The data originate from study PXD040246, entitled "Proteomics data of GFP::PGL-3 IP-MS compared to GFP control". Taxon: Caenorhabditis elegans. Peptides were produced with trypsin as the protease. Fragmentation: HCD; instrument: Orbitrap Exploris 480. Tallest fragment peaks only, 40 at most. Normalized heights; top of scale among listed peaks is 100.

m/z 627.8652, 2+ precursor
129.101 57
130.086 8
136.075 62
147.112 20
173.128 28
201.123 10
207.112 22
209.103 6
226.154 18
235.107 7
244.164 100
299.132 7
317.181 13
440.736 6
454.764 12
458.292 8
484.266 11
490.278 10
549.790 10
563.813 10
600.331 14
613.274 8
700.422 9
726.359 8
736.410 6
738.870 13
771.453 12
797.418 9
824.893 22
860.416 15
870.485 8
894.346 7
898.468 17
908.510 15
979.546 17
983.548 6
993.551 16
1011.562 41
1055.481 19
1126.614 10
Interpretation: KFAHALETLPK
Certainty: almost certain
Alternative assignments: none
Modified residues: none
Formula: C59H95N15O15
Monoisotopic mass: 1253.7132 Da
Precursor error: +2.1 ppm
Matched intensity: 59%
Bonds covered: 9 of 10
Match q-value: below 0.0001
Source protein: T-complex protein 1 subunit theta (cct-8, Q9N358)
Species: Caenorhabditis elegans
Observed mass: 1253.716 Da
Fragment annotation: 129.101 y1-H2O; 130.086 y1-NH3; 147.112 y1; 209.103 AH internal; 226.154 y2-H2O; 244.164 y2; 440.736 b8-H2O++; 454.764 y8++; 458.292 y4; 484.266 b4; 490.278 y9++; 563.813 y10++; 700.422 y6; 771.453 y7; 797.418 b7; 898.468 b8; 908.510 y8; 979.546 y9; 993.551 b9-H2O; 1011.562 b9; 1126.614 y10